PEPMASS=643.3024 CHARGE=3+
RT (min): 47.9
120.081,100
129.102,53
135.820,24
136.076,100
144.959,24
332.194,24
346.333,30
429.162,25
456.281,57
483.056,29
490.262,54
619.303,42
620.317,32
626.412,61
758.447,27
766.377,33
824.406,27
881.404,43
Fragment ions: {"332.194": "y3", "490.262": "y5", "619.303": "y6", "766.377": "y7", "881.404": "y8", "456.281": "b4", "129.102": "y1-H2O", "429.162": "int(PDTD)", "120.081": "immonium F", "136.076": "immonium Y"}
Likeliest peptide: KVEVPDTDYDFESANAK (fairly confident)
Chemical formula: C84H126N20O32 | Precursor error: +0.3 ppm | Share of listed intensity explained: 68% | Backbone bonds with an ion: 6 of 16 | Measured neutral mass: 1926.885 Da | Order not shown by the fragments: K1-V4, P5-Y9, S13-A14, N15-K17

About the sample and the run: Sample source (organism): Aspergillus fumigatus CEA10. Proteolytic enzyme: trypsin. The mass spectrometer used for acquisition was Q Exactive HF.